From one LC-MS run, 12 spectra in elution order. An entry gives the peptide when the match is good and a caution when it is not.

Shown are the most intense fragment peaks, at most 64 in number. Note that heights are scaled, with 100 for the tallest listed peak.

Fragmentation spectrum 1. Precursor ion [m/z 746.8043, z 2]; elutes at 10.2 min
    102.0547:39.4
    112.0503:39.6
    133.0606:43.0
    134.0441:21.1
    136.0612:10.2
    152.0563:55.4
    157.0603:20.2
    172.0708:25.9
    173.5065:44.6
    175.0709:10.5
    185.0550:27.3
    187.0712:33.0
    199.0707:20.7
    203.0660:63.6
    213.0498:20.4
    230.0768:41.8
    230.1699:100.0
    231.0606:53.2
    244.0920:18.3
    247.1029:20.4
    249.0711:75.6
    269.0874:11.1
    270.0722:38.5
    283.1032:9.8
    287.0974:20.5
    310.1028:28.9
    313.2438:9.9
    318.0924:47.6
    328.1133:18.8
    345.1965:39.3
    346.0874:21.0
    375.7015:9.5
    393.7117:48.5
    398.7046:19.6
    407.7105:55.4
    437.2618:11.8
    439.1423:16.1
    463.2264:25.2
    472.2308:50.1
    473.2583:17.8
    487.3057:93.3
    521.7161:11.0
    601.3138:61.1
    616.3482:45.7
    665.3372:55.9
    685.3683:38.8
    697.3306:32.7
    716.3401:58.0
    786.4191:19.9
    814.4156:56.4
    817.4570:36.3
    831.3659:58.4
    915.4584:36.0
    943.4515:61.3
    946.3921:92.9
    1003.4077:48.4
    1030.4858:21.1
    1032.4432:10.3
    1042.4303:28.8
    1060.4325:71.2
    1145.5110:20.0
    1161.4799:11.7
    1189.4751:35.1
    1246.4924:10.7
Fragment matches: 133.06 -> y1+ +N, 247.10 -> y2+ +N, 345.20 -> b1+ +[TMT6plex]-D, 473.26 -> b2+ +Q, 601.31 -> b3+ +Q, 716.34 -> b4+ +D, 831.37 -> b5+ +D, 946.39 -> b6+ +D, 1003.41 -> b7+ +G, 1060.43 -> b8+ +G, 1189.48 -> b9+ +E, 1246.49 -> b10+ +G, 230.08 -> y2-NH3+, 287.10 -> y3-NH3+, 1042.43 -> b8-H2O+, 1032.44 -> a8+, 1161.48 -> a9+, 244.09 -> internal-GGE, 346.09 -> internal-DDD, 102.05 -> immonium E, 230.17 -> whole tag
Best match: [TMT6plex]-DQQDDDGGEGNN - very high
Mods: a TMT 6/10/11-plex tag on the N-terminus
Specificity: one end was not made by the enzyme

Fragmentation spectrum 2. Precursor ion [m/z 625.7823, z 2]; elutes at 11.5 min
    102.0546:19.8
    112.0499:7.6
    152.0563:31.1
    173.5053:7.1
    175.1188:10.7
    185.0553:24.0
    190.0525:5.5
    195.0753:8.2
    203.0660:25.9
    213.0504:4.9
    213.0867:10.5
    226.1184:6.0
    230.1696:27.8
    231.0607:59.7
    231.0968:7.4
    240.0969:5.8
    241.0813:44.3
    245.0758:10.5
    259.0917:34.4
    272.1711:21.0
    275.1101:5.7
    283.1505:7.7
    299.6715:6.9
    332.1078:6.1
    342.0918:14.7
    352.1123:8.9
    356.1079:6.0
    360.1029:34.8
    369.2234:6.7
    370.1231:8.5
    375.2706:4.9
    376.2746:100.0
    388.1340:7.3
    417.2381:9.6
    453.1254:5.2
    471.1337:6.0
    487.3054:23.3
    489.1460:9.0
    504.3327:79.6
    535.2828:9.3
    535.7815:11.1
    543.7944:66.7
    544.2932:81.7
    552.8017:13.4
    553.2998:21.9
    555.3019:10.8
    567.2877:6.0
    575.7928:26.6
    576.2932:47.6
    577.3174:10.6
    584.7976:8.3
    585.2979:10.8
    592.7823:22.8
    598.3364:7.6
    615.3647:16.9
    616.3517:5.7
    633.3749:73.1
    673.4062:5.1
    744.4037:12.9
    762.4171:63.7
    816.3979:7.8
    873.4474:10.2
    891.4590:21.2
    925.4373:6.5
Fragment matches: 376.27 -> y1+ +K[TMT6plex], 504.33 -> y2+ +Q, 633.37 -> y3+ +E, 762.42 -> y4+ +E, 891.46 -> y5+ +E, 231.06 -> b2+ +DD, 360.10 -> b3+ +E, 489.15 -> b4+ +E, 487.31 -> y2-NH3+, 615.36 -> y3-H2O+, 616.35 -> y3-NH3+, 744.40 -> y4-H2O+, 873.45 -> y5-H2O+, 213.05 -> b2-H2O+, 342.09 -> b3-H2O+, 471.13 -> b4-H2O+, 203.07 -> a2+, 332.11 -> a3+, 231.10 -> internal-EE-CO, 241.08 -> internal-EE-H2O, 245.08 -> internal-DE, 259.09 -> internal-EE, 370.12 -> internal-EEE-H2O, 388.13 -> internal-EEE, 102.05 -> immonium E, 230.17 -> whole tag
Best match: DDEEEEQK[TMT6plex] - very high
Mods: a TMT 6/10/11-plex tag on K8

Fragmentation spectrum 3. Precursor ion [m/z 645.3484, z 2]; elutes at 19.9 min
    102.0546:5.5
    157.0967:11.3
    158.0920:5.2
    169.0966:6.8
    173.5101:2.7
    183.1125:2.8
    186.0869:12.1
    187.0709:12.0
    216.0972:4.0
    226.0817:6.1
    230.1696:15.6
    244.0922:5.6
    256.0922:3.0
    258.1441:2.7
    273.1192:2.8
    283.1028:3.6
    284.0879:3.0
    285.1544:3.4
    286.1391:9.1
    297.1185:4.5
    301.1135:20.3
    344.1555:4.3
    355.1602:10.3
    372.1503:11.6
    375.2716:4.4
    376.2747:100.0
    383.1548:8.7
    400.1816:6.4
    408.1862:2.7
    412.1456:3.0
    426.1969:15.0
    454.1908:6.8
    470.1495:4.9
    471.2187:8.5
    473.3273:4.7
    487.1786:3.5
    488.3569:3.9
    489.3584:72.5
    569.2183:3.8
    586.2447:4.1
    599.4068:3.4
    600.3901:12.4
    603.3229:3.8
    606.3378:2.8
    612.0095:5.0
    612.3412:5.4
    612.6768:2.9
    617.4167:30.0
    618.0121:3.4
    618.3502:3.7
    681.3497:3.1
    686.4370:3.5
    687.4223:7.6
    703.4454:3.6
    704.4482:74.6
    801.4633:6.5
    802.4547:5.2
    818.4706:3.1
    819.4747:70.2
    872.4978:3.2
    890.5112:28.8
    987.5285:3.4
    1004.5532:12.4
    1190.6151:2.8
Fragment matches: 376.27 -> y1+ +K[TMT6plex], 489.36 -> y2+ +I, 617.42 -> y3+ +Q, 704.45 -> y4+ +S, 819.47 -> y5+ +D, 890.51 -> y6+ +A, 1004.55 -> y7+ +N, 1190.62 -> y9+ +GE, 157.10 -> b2+ +VG, 286.14 -> b3+ +E, 400.18 -> b4+ +N, 471.22 -> b5+ +A, 586.24 -> b6+ +D, 599.41 -> y3-H2O+, 600.39 -> y3-NH3+, 686.44 -> y4-H2O+, 687.42 -> y4-NH3+, 801.46 -> y5-H2O+, 802.45 -> y5-NH3+, 872.50 -> y6-H2O+, 987.53 -> y7-NH3+, 383.15 -> b4-NH3+, 454.19 -> b5-NH3+, 569.22 -> b6-NH3+, 258.14 -> a3+, 158.09 -> internal-NA-CO, 186.09 -> internal-NA, 187.07 -> internal-GE, 216.10 -> internal-SQ, 226.08 -> internal-EN-H2O, 244.09 -> internal-EN, 283.10 -> internal-GEN-H2O, 301.11 -> internal-GEN, 372.15 -> internal-GENA, 102.05 -> immonium E, 230.17 -> whole tag
Best match: VGENADSQIK[TMT6plex] - very high
Mods: a TMT 6/10/11-plex tag on K10

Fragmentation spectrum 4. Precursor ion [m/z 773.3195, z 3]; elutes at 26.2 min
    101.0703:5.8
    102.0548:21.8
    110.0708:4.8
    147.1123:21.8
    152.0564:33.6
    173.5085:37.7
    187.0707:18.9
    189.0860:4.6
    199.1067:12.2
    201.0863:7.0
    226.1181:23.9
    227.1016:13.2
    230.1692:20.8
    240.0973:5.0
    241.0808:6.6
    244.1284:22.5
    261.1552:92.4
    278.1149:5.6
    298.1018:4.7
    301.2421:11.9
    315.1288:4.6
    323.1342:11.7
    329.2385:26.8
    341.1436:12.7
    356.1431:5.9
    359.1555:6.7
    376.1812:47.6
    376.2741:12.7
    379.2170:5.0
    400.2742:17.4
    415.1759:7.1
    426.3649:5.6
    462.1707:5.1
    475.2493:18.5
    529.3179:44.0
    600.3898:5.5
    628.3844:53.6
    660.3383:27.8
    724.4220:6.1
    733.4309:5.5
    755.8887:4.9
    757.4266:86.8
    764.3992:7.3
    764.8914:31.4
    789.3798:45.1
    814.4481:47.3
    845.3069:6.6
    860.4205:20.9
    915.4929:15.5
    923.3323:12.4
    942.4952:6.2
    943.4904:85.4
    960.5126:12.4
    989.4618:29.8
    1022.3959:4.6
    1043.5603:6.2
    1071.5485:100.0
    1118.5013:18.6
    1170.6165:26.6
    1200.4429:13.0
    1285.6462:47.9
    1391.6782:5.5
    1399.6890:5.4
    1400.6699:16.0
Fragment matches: 278.11 -> y2+ +VC[Carbamidomethyl], 415.18 -> y3+ +H, 845.31 -> y7+, 1200.44 -> y10+ +PEE, 660.34 -> b4+, 789.38 -> b5+ +E, 860.42 -> b6+ +A, 989.46 -> b7+ +E, 1118.50 -> b8+ +E, 102.05 -> immonium E, 110.07 -> immonium H, 230.17 -> whole tag
Best match: [TMT6plex]-AETEEAEEPEEDGEEHVC[Carbamidomethyl] - high
Mods: a TMT 6/10/11-plex tag on the N-terminus and carbamidomethylation on C18
Specificity: one end was not made by the enzyme

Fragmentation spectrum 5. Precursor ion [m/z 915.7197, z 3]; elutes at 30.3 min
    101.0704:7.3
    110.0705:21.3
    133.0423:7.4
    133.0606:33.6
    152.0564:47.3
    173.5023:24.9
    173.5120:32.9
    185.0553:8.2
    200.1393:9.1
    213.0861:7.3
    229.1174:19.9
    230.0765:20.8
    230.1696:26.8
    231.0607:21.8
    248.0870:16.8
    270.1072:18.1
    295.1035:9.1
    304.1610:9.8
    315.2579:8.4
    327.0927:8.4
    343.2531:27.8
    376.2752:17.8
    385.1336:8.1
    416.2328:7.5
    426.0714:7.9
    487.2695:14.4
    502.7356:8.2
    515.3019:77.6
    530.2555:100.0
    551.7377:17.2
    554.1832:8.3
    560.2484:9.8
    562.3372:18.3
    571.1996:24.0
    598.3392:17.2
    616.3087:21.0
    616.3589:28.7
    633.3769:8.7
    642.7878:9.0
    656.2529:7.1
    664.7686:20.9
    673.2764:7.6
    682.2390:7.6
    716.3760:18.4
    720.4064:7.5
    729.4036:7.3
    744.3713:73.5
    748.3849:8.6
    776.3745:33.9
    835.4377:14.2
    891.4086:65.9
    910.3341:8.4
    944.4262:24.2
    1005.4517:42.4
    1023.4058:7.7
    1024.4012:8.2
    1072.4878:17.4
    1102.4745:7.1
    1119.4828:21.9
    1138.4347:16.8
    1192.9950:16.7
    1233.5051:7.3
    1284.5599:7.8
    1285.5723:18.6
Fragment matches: 133.06 -> y1+ +N, 248.09 -> y2+ +D, 343.25 -> b1+ +[TMT6plex]-I, 515.30 -> b3+ +GD, 776.37 -> b5+ +TC[Carbamidomethyl], 891.41 -> b6+ +D, 1005.45 -> b7+ +N, 1119.48 -> b8+ +N, 1193.00 -> b19++, 230.08 -> y2-H2O+, 231.06 -> y2-NH3+, 1138.43 -> y10-NH3+, 598.34 -> b4-H2O+, 1102.47 -> b8-NH3+, 315.26 -> a1+, 748.38 -> a5+, 101.07 -> immonium Q, 110.07 -> immonium H, 133.04 -> immonium C(cam), 230.17 -> whole tag
Best match: [TMT6plex]-IGDTC[Carbamidomethyl]DNNQDIDEDGHQNNLDN - high
Mods: a TMT 6/10/11-plex tag on the N-terminus and carbamidomethylation on C5
Specificity: one end was not made by the enzyme

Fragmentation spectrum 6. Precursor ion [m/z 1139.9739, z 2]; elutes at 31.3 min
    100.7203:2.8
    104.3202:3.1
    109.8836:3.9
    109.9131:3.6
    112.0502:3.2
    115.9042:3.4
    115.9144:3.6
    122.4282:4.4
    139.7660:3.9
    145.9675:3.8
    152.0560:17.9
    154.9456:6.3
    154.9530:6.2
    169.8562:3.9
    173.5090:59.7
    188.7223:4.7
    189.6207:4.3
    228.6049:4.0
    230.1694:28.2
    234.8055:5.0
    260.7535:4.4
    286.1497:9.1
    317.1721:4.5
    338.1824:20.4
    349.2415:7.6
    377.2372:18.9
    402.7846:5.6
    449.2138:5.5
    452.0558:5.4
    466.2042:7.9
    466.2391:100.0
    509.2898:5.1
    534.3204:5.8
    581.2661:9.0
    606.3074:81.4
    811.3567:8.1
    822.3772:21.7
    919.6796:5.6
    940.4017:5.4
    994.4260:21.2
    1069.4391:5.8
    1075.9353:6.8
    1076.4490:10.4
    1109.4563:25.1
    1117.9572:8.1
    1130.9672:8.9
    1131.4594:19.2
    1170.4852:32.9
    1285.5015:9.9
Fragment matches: 466.24 -> y3+ +YRQ, 581.27 -> y4+ +D, 811.36 -> y6+ +TE, 940.40 -> y7+ +E, 1069.44 -> y8+ +E, 1170.49 -> y9+ +T, 1285.50 -> y10+ +D, 377.24 -> b1+ +[TMT6plex]-F, 606.31 -> b3+ +ND, 822.38 -> b5+ +SE, 994.43 -> b7+ +GD, 1109.46 -> b8+ +D, 286.15 -> y2-NH3+, 449.21 -> y3-NH3+, 349.24 -> a1+, 1130.97 -> precursor-H2O++, 1131.46 -> precursor-NH3++, 230.17 -> whole tag
Best match: [TMT6plex]-FNDSEGDDTEETEDYRQ - very high
Mods: a TMT 6/10/11-plex tag on the N-terminus
Specificity: one end was not made by the enzyme

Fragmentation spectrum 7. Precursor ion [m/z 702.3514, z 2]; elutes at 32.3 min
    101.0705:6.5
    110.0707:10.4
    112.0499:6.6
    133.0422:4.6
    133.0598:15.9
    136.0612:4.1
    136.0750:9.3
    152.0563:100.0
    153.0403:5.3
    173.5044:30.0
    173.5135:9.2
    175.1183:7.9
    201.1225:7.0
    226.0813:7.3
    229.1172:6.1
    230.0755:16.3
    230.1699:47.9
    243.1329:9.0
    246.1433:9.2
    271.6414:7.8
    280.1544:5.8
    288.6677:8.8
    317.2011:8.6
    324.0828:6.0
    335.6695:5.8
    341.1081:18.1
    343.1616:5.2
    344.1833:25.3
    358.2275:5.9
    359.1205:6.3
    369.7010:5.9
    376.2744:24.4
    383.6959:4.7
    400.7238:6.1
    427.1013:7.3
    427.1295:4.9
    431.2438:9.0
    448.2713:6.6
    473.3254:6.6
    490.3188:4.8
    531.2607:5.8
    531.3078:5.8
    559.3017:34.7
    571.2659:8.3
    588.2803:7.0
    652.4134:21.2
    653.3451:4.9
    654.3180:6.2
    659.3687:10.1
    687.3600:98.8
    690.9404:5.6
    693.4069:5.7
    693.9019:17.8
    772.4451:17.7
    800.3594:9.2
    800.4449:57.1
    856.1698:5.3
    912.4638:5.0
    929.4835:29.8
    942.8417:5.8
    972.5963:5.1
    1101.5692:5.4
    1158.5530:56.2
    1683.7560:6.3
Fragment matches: 133.06 -> y1+ +N, 246.14 -> y2+ +L, 317.20 -> b1+ +[TMT6plex]-S, 431.24 -> b2+ +N, 559.30 -> b3+ +Q, 687.36 -> b4+ +Q, 800.44 -> b5+ +L, 929.48 -> b6+ +E, 1158.55 -> b8+ +ND, 229.12 -> y2-NH3+, 343.16 -> y3-H2O+, 912.46 -> b6-NH3+, 531.31 -> a3+, 659.37 -> a4+, 772.45 -> a5+, 341.11 -> internal-END-H2O, 359.12 -> internal-END, 101.07 -> immonium Q, 230.17 -> whole tag
Best match: [TMT6plex]-SNQQLENDLN - very high
Mods: a TMT 6/10/11-plex tag on the N-terminus
Specificity: one end was not made by the enzyme

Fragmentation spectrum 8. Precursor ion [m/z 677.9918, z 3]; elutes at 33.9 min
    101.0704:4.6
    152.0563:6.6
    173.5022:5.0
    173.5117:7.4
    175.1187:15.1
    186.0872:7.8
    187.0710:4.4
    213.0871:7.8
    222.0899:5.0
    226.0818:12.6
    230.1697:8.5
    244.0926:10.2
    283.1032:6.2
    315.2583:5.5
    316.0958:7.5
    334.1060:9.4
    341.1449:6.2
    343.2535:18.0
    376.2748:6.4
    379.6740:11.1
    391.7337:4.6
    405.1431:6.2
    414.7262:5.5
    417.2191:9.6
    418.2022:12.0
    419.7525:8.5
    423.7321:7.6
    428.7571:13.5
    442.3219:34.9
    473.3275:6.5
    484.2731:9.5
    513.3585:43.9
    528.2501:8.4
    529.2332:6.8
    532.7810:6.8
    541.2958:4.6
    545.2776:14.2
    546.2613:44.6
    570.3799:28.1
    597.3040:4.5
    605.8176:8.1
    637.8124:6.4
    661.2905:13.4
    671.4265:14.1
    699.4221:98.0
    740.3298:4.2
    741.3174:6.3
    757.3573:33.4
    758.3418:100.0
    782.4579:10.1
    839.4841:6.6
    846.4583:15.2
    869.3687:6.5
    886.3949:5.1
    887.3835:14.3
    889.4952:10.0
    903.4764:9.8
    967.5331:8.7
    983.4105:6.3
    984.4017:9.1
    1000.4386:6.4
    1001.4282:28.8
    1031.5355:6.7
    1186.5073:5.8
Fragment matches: 175.12 -> y1+ +R, 418.20 -> y4+ +GGQ[Deamidated], 546.26 -> y5+ +Q, 661.29 -> y6+ +D, 758.34 -> y7+ +P, 379.67 -> y7++, 887.38 -> y8+ +E, 1001.43 -> y9+ +N, 1186.51 -> y11+ +GQ, 343.25 -> b1+ +[TMT6plex]-L, 442.32 -> b2+ +V, 513.36 -> b3+ +A, 570.38 -> b4+ +G, 699.42 -> b5+ +E, 846.46 -> b6+ +M[Oxidation], 903.48 -> b7+ +G, 1031.54 -> b8+ +Q, 529.23 -> y5-NH3+, 740.33 -> y7-H2O+, 741.32 -> y7-NH3+, 869.37 -> y8-H2O+, 983.41 -> y9-H2O+, 984.40 -> y9-NH3+, 782.46 -> b6-CH4SO+, 839.48 -> b7-CH4SO+, 967.53 -> b8-CH4SO+, 315.26 -> a1+, 671.43 -> a5+, 186.09 -> internal-GQ, 187.07 -> internal-GE, 213.09 -> internal-PD, 226.08 -> internal-NE-H2O, 244.09 -> internal-NE, 316.10 -> internal-GEM[Oxidation]-H2O, 334.11 -> internal-GEM[Oxidation], 341.14 -> internal-NEP, 405.14 -> internal-AGEM[Oxidation], 101.07 -> immonium Q, 230.17 -> whole tag
Best match: [TMT6plex]-LVAGEM[Oxidation]GQNEPDQGGQ[Deamidated]R - moderate; [TMT6plex]-LVAGEM[Oxidation]GQNEPDQ[Deamidated]GGQR - very low
Localization is not certain.

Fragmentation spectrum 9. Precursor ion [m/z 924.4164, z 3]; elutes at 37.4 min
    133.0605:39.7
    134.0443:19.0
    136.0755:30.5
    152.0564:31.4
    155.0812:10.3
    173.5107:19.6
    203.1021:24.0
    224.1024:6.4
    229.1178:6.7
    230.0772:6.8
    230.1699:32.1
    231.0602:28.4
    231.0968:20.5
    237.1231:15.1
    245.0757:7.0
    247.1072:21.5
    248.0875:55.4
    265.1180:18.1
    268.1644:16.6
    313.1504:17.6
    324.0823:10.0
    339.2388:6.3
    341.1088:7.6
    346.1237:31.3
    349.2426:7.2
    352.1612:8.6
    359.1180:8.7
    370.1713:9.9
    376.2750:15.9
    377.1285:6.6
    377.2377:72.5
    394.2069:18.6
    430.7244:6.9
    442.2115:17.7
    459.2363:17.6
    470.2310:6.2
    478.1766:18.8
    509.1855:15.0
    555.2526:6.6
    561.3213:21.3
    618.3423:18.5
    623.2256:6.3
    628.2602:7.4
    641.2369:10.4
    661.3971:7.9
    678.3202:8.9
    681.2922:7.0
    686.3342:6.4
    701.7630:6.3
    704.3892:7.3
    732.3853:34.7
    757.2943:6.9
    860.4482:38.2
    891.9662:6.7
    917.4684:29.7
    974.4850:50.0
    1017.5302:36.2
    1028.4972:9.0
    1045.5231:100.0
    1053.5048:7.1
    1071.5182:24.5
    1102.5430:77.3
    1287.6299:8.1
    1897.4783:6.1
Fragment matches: 133.06 -> y1+ +N, 248.09 -> y2+ +D, 377.13 -> y3+ +E, 478.18 -> y4+ +T, 641.24 -> y5+ +Y, 377.24 -> b1+ +[TMT6plex]-F, 561.32 -> b3+ +PS, 618.34 -> b4+ +G, 732.39 -> b5+ +N, 860.45 -> b6+ +Q, 917.47 -> b7+ +G, 974.49 -> b8+ +G, 1045.52 -> b9+ +A, 1102.54 -> b10+ +G, 230.08 -> y2-H2O+, 231.06 -> y2-NH3+, 359.12 -> y3-H2O+, 623.23 -> y5-H2O+, 1028.50 -> b9-NH3+, 349.24 -> a1+, 704.39 -> a5+, 1017.53 -> a9+, 155.08 -> internal-GP, 203.10 -> internal-TE-CO, 231.10 -> internal-TE, 237.12 -> internal-YT-CO, 245.08 -> internal-ED, 247.11 -> internal-YT-H2O, 265.12 -> internal-YT, 313.15 -> internal-PSQ, 346.12 -> internal-TED, 370.17 -> internal-GPSQ, 509.19 -> internal-YTED, 136.08 -> immonium Y, 230.17 -> whole tag
Best match: [TMT6plex]-FPSGNQGGAGPSQGSGGGTGGSVYTEDN - very high
Mods: a TMT 6/10/11-plex tag on the N-terminus
Specificity: one end was not made by the enzyme

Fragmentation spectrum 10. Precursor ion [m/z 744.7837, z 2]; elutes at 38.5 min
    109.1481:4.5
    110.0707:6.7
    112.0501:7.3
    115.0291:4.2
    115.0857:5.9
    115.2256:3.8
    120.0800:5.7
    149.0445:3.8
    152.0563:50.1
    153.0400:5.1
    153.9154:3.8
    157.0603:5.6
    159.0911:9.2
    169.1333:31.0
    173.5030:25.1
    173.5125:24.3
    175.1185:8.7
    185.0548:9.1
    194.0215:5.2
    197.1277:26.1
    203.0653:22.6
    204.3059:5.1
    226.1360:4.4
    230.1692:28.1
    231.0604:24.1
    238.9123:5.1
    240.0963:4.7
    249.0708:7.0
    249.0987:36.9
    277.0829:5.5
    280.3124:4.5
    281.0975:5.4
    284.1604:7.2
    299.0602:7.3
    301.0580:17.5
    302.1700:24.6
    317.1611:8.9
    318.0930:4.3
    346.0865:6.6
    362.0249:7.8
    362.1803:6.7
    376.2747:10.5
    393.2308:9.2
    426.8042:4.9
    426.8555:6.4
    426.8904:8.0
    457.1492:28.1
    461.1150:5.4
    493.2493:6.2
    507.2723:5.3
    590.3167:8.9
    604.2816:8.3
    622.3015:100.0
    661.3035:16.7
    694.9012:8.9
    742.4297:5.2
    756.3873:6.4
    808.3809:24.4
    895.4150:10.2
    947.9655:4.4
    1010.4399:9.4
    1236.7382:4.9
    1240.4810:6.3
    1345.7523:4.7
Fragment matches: 249.07 -> y2+ +DD, 393.23 -> b1+ +[TMT6plex]-Y, 507.27 -> b2+ +N, 622.30 -> b3+ +D, 808.38 -> b4+ +W, 895.42 -> b5+ +S, 1010.44 -> b6+ +D, 1240.48 -> b8+ +DD, 231.06 -> y2-H2O+, 346.09 -> y3-H2O+, 461.12 -> y4-H2O+, 604.28 -> b3-H2O+, 318.09 -> internal-SDD, 159.09 -> immonium W, 230.17 -> whole tag
Best match: [TMT6plex]-YNDWSDDDDD - very high
Mods: a TMT 6/10/11-plex tag on the N-terminus
Specificity: one end was not made by the enzyme

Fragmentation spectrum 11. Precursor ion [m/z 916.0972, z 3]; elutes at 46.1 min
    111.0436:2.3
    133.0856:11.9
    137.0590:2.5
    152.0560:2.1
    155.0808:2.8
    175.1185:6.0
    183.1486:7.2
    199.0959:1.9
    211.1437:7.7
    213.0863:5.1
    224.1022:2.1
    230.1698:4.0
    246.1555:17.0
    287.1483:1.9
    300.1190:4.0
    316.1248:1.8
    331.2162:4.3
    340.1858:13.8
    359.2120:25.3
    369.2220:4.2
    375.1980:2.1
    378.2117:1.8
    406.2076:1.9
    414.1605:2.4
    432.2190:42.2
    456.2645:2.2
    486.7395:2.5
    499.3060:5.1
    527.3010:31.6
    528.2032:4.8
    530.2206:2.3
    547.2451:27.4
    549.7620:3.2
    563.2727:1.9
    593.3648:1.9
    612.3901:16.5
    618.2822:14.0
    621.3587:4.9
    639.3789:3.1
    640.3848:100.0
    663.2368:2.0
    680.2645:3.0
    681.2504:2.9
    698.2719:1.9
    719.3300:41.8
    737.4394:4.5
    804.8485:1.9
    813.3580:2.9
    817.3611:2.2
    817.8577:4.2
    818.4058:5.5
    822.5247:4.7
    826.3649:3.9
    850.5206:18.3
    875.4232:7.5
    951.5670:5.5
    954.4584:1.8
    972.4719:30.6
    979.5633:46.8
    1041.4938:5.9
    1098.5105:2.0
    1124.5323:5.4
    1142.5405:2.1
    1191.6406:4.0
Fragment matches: 175.12 -> y1+ +R, 246.16 -> y2+ +A, 375.20 -> y3+ +E, 432.22 -> y4+ +G, 547.25 -> y5+ +N[Deamidated], 618.28 -> y6+ +A, 719.33 -> y7+ +T, 818.41 -> y8+ +V, 875.42 -> y9+ +G, 972.47 -> y10+ +P, 486.74 -> y10++, 359.21 -> b1+ +[TMT6plex]-E, 456.26 -> b2+ +P, 527.30 -> b3+ +A, 640.38 -> b4+ +L, 737.44 -> b5+ +P, 850.52 -> b6+ +L, 979.56 -> b7+ +E, 1191.64 -> b9+ +PD, 530.22 -> y5-NH3+, 954.46 -> y10-H2O+, 1041.49 -> y11-H2O+, 1142.54 -> y12-H3PO4+, 331.22 -> a1+, 499.31 -> a3+, 612.39 -> a4+, 822.52 -> a6+, 951.57 -> a7+, 155.08 -> internal-PG, 183.15 -> internal-LP-CO, 211.14 -> internal-LP, 213.09 -> internal-PD, 300.12 -> internal-PDS, 316.12 -> internal-SGGN, 340.19 -> internal-PLE, 414.16 -> internal-PDSGG, 528.20 -> internal-PDSGGN, 621.36 -> internal-PALPLE, 230.17 -> whole tag
Best match: [TMT6plex]-EPALPLEPDSGGNT[Phospho]SPGVTAN[Deamidated]GEAR - high
Mods: a TMT 6/10/11-plex tag on the N-terminus, phosphorylation on T14 and deamidation on N21

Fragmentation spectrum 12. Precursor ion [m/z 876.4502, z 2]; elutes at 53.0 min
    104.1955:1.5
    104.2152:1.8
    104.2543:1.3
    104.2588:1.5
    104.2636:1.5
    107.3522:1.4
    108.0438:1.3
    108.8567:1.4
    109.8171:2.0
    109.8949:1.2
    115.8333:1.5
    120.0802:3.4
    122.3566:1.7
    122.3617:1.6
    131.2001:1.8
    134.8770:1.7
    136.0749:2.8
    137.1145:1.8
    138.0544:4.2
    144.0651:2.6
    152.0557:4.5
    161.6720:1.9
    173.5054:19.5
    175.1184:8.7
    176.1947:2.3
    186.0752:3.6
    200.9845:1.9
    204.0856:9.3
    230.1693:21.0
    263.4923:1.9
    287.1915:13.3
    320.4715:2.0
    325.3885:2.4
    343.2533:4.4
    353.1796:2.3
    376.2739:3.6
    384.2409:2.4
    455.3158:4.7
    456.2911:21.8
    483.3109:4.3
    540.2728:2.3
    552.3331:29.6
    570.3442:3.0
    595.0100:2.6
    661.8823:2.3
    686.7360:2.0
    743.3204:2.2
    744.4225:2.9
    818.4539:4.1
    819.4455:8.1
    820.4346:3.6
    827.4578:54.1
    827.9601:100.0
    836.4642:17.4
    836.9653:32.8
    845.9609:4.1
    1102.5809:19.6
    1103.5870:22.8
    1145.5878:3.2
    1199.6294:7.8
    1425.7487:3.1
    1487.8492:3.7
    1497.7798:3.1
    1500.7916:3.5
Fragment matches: 175.12 -> y1+ +R, 456.29 -> y4+ +PLA, 287.19 -> b1+ +[TMT6plex]-G, 384.24 -> b2+ +P, 483.31 -> b3+ +V, 570.34 -> b4+ +S, 552.33 -> b4-H2O+, 455.32 -> a3+, 827.46 -> precursor-H3PO4++, 120.08 -> immonium F, 230.17 -> whole tag, 827.96 -> precursor-H3PO4++ 13C
Best match: [TMT6plex]-GPVSPS[Phospho]VSFQ[Deamidated]PLAR - low

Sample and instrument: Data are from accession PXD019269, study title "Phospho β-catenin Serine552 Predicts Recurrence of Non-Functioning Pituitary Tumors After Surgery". The sample derives from Homo sapiens. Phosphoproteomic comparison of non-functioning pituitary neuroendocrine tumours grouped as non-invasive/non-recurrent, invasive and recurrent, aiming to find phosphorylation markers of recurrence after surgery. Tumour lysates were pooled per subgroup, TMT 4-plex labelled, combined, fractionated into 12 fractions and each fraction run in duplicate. Experimental condition: material: pituitary tumour tissue; clinical group: non-functioning pituitary tumour; extract: TiO2 phosphopeptide enrichment; tmt channels: non-invasive/non-recurrent (126), invasive (127, 129), recurrent (130); fraction: bRPLC fraction 4. enzyme=trypsin. Fragmentation by HCD; spectra measured on LTQ Orbitrap.